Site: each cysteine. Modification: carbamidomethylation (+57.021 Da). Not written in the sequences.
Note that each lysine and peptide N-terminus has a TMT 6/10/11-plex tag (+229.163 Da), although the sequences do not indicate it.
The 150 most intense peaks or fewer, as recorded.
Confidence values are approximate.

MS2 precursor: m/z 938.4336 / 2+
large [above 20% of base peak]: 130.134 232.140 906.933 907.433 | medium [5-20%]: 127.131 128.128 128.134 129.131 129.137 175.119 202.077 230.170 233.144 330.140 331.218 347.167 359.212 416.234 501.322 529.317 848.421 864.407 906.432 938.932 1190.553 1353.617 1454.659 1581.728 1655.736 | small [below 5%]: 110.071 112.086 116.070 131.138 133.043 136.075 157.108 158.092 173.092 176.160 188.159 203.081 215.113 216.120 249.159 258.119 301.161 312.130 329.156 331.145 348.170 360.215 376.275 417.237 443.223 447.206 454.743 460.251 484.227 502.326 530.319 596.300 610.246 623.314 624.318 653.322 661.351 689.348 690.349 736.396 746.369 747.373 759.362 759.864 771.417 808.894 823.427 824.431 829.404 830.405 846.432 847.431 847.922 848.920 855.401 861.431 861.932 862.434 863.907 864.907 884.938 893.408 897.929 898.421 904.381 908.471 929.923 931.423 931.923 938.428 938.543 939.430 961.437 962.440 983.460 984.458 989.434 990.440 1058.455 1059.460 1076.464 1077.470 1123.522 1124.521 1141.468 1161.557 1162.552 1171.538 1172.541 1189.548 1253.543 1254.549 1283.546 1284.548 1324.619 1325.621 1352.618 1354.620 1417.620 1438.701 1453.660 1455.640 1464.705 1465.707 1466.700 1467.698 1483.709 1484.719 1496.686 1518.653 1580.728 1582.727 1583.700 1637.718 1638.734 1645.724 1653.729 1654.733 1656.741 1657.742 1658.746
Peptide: EGICGM(+15.99)CSLYIN(+0.98)GR (confident, 99%)
PTMs: oxidation on M6 and deamidation on N12; Chemical formula: C74[13C]4H127N20[15N]O26S3; Calculated mass: 1874.8528 Da; Error: -0.1 ppm; Share of listed intensity explained: 54%; Bonds covered: 13 of 13; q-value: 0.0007; Precursor neutral mass: 1874.853 Da; Order not fixed by the main ion series: none
Peak annotations:
232.140: y2+
130.134: reporter ion
347.167: y3+
128.134: reporter ion
128.128: reporter ion
129.131: reporter ion
127.131: reporter ion
906.432: precursor-CH4SO++
129.137: reporter ion
230.170: cleaved tag
359.212: b1+
529.317: b3+
416.234: b2+
175.119: y1+
233.144: y2+ iso1
501.322: a3+
330.140: y3-NH3+
331.218: a1+
1190.553: b9-CH4SO+ iso1
689.348: b4+
1580.728: b12-CH4SO+
1352.618: b10-CH4SO+
158.092: y1-NH3+
136.075: immonium Y
746.369: b5+
1189.548: b9-CH4SO+
1076.464: b8-CH4SO+
215.113: y2-NH3+
1284.548: y11-CH4SO+ iso1
348.170: y3+ iso1
1077.470: b8-CH4SO+ iso1
1453.660: y13-CH4SO+
661.351: a4+
829.404: b6-CH4SO+
1283.546: y11-CH4SO+
823.427: y7+
502.326: a3+ iso1
1465.707: b11-CH4SO+
329.156: y3-H2O+
1124.521: y10-CH4SO+ iso1
623.314: y5+
530.319: b3+ iso1
460.251: y4+
824.431: y7+ iso1
989.434: b7-CH4SO+
112.086: immonium R-NH3
690.349: b4+ iso1
830.405: b6-CH4SO+ iso1
929.923: precursor-NH3++
1123.522: y10-CH4SO+
747.373: b5+ iso1
1254.549: b9+ iso1
736.396: y6+
443.223: y4-NH3+
984.458: y8+ iso1
983.460: y8+
990.440: b7-CH4SO+ iso1
938.428: precursor++
133.043: immonium C(cam)
331.145: internal GIC
1253.543: b9+
131.138: reporter ion
360.215: b1+ iso1
417.237: b2+ iso1
624.318: y5+ iso1
157.108: y1-H2O+
893.408: b6+

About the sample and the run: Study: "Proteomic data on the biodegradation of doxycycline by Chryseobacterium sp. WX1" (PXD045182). The biological material was derived from Chryseobacterium sp. P567. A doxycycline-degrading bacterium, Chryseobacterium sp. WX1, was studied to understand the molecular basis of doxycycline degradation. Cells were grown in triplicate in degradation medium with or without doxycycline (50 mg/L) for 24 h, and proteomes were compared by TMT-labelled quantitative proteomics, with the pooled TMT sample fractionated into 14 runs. Sample details: strain: WX1; material: cells; time: 24 h; medium: doxycycline degradation medium. The enzyme used for digestion was trypsin. Instrument: Orbitrap Exploris 480 (fragmentation by HCD).